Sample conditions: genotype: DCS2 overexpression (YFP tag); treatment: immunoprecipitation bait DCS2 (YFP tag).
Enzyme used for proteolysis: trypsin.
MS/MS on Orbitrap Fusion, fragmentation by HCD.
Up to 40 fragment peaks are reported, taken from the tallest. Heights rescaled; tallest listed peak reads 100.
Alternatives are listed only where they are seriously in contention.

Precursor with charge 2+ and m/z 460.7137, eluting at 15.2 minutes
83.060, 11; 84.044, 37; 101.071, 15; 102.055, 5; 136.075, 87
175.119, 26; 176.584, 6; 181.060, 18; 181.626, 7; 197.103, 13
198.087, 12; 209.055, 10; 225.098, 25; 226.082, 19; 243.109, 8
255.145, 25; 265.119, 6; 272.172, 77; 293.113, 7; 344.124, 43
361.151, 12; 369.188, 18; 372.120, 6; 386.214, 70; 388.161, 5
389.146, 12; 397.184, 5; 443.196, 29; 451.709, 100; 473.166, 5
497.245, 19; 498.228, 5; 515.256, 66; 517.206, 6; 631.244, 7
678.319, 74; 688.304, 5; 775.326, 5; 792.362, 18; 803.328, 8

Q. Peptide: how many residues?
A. Length: 7 residues.

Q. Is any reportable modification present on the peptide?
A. Modifications to report: none.

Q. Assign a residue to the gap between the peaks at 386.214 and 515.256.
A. Here the gap is 129.042, a match for glutamate (E) with its residue mass of 129.043.

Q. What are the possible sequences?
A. QNYENPR [almost certain]

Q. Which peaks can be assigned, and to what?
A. 84.04 = E-18 immonium, 101.07 = a1, 102.06 = E immonium, 136.08 = Y immonium, 175.12 = y1, 225.10 = b2-18, 226.08 = b2-17, 243.11 = b2, 255.15 = y2-17, 265.12 = internal-YE-28, 272.17 = y2, 293.11 = internal-YE, 369.19 = y3-17, 386.21 = y3, 388.16 = b3-18, 389.15 = b3-17, 451.71 = parent-18^2+, 497.25 = y4-18, 498.23 = y4-17, 515.26 = y4, 517.21 = b4-18, 631.24 = b5-18, 678.32 = y5, 792.36 = y6

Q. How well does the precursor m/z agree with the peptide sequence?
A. -2.1 ppm, based on a calculated m/z of 460.7147.

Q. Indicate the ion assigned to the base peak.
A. The peak at m/z 451.709 is assigned to parent-18^2+, which represents the whole peptide after loss of water.

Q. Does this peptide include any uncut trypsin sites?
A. Missed sites: 0.